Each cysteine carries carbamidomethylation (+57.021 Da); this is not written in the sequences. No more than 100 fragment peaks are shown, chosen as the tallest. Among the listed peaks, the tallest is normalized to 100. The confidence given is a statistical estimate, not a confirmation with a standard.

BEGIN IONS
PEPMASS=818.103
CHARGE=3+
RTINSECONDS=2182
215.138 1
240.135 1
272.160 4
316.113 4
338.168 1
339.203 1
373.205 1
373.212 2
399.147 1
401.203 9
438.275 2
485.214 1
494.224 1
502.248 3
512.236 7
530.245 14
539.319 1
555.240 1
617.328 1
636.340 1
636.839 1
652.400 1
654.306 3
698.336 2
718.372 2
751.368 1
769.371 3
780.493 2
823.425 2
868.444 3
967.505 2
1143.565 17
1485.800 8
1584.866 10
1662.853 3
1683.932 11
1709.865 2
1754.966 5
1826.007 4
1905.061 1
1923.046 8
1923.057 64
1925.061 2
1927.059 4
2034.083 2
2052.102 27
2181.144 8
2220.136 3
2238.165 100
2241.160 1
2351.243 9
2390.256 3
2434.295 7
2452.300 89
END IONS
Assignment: TLGEEPAAVVTLKPGAEATEAELR (confidence 99%)
Modified residues: none; Chemical formula: C106H178N28O38; Intensity explained: 90%; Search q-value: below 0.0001; From protein: 3-methylmercaptopropionyl-CoA ligase (CCNA_01382, A0A0H3C6D9); Location: 517-540; Taxon: Caulobacter vibrioides
Peak identities: 215.138 is b2+; 240.135 is PAA internal; 272.160 is b3+; 316.113 is GEE internal; 339.203 is PAAV internal; 401.203 is b4+; 438.275 is PAAVV internal; 502.248 is a5+; 512.236 is b5-H2O+; 530.245 is b5+; 539.319 is PAAVVT internal; 617.328 is y5+; 636.340 is y12++; 636.839 is y12++ M+1; 698.336 is b7+; 718.372 is y6+; 751.368 is b8-H2O+; 769.371 is b8+; 868.444 is b9+; 967.505 is b10+; 1143.565 is y11+; 1485.800 is y14+; 1584.866 is y15+; 1683.932 is y16+; 1754.966 is y17+; 1826.007 is y18+; 1905.061 is y19-H2O+; 1923.057 is y19+; 2034.083 is y20-H2O+; 2052.102 is y20+; 2181.144 is y21+; 2220.136 is y22-H2O+; 2238.165 is y22+; 2351.243 is y23+; 2452.300 is p+

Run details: Organism: Caulobacter vibrioides NA1000. Sample details: strain: NA1000; material: whole cells. Digestion: trypsin. The instrument was timsTOF Pro.